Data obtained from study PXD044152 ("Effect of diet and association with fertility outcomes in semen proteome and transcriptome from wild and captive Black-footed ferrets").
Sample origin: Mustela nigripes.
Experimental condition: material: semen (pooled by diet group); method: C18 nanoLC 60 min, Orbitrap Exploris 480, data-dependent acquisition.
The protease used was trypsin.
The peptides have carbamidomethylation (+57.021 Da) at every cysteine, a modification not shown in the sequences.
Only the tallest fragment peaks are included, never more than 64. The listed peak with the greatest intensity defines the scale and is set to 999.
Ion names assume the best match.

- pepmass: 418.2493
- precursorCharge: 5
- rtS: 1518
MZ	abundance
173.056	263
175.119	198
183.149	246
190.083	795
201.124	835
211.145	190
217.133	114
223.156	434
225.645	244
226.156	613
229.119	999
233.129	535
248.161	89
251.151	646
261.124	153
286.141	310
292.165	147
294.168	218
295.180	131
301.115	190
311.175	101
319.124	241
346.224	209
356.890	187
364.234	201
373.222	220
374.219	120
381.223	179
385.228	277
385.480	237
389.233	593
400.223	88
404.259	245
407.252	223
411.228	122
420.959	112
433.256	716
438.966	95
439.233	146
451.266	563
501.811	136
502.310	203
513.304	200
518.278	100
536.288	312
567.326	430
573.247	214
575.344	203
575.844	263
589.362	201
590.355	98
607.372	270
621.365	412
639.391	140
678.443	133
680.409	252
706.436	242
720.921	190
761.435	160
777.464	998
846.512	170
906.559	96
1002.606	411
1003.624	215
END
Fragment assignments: {"y1": 175.119, "b4-H2O++": 217.133, "a2": 223.156, "b2": 251.151, "b3-H2O": 346.224, "b3": 364.234, "internal KFP": 373.222, "y6++": 389.233, "y3": 404.259, "b4-H2O": 433.256, "internal YKF": 439.233, "b4": 451.266, "y8++": 501.811, "y12+++": 513.304, "internal PYKF": 536.288, "y4": 567.326, "y9++": 575.344, "y9++ isotope": 575.844, "y10++": 639.391, "y5": 680.409, "y11++": 720.921, "internal PYKFPK": 761.435, "y6": 777.464, "y8": 1002.606}
Suggested sequence: HLISVPYKFPKPLYTKR (99%)
Molecular formula: C102H159N25O22
Calculated mass: 2086.2092 Da
Cleavages seen: 13 of 16
Order not shown by the fragments: H1-L2, P10-K11, T15-K16